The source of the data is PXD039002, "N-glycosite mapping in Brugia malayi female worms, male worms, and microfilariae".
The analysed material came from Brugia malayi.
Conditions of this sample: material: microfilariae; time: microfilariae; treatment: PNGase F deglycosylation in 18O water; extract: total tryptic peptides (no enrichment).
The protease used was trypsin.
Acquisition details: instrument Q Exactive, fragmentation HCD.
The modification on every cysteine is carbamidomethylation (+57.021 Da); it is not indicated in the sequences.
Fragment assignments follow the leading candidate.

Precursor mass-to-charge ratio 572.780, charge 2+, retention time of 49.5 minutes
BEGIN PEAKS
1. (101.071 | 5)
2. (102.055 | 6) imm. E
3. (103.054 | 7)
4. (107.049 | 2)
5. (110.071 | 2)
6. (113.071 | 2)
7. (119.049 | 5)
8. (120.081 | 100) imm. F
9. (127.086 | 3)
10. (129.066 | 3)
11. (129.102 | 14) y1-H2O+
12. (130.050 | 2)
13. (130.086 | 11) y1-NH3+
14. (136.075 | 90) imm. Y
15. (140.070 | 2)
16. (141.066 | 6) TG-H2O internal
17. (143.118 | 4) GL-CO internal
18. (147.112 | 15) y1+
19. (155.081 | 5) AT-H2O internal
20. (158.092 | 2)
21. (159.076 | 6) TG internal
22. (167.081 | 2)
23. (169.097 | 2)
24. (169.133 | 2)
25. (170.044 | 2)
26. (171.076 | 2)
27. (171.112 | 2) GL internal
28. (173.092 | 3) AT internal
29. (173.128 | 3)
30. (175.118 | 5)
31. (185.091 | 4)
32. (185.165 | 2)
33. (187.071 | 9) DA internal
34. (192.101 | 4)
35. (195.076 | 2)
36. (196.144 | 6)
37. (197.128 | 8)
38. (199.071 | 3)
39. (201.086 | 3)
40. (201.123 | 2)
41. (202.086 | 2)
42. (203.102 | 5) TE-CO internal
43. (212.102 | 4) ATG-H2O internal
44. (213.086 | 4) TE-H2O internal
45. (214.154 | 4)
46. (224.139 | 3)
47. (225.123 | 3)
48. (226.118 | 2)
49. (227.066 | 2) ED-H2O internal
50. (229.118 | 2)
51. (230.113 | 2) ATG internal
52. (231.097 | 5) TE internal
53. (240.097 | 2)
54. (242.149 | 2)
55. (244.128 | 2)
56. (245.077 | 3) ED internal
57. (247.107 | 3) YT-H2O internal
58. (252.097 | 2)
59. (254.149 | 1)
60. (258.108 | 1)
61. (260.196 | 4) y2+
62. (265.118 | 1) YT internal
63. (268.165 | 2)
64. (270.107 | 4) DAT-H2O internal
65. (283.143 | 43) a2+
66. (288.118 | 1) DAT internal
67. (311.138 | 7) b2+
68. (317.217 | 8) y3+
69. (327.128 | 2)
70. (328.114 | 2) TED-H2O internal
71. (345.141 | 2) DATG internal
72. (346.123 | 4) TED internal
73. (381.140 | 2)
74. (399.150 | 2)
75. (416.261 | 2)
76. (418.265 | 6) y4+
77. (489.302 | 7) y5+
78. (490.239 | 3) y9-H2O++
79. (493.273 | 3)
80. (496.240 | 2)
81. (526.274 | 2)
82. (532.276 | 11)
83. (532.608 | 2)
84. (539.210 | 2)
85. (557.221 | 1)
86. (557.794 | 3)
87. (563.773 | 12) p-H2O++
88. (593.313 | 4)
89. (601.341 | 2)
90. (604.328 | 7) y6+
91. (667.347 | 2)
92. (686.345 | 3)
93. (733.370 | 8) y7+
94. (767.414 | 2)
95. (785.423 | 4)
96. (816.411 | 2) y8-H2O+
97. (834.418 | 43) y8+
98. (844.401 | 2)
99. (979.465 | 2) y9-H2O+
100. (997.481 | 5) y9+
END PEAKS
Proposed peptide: FYTEDATGLK (secure, 99%)
Modified residues: none
Chemical formula: C52H77N11O18
Monoisotopic mass: 1143.5448 Da
Share of listed intensity explained: 74%
Backbone bonds with an ion: 9 of 9
Observed mass: 1143.545 Da
Residues the ladder does not order: none